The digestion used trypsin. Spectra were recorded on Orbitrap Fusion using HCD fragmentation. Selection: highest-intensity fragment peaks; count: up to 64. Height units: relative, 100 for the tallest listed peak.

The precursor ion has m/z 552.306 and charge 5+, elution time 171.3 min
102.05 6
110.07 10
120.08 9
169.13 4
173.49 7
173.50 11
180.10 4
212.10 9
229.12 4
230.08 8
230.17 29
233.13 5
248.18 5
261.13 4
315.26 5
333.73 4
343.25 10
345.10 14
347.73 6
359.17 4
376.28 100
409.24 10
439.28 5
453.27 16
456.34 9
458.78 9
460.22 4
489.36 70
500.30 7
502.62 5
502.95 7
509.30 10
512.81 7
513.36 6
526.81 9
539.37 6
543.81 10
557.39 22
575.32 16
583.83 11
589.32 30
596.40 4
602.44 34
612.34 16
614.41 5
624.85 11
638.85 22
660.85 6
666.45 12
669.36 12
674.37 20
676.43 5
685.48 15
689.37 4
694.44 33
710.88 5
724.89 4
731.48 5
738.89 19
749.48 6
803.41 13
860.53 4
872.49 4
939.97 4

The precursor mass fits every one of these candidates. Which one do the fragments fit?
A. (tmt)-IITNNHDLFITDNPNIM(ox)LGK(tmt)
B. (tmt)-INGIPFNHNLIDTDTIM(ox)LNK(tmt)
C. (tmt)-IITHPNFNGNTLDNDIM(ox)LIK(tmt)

(tmt)-IITHPNFNGNTLDNDIM(ox)LIK(tmt), option C. Tally of matched b and y ions: 6 for A, 2 for B and 14 for C.

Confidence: 0.99
Assignments:
ion	m/z
imm. H	110.07
imm. F	120.08
PN internal	212.10
LD internal	229.12
DN internal	230.08
tag ion	230.17
IM(ox)-CO internal	233.13
IM(ox) internal	261.13
a(1)+	315.26
b(1)+	343.25
DND internal	345.10
b(4)++	347.73
PNF internal	359.17
y(1)+	376.28
b(6)++	453.27
b(2)+	456.34
y(2)+	489.36
b(7)++	526.81
b(3)-H2O+	539.37
b(3)+	557.39
b(8)-NH3++	575.32
b(8)++	583.83
y(3)+	602.44
b(9)++	612.34
b(10)-NH3++	660.85
a(4)+	666.45
b(10)++	669.36
b(4)-H2O+	676.43
y(4)-CH4SO+	685.48
b(4)+	694.44
b(11)-H2O++	710.88
y(4)+	749.48
b(15)-NH3++	939.97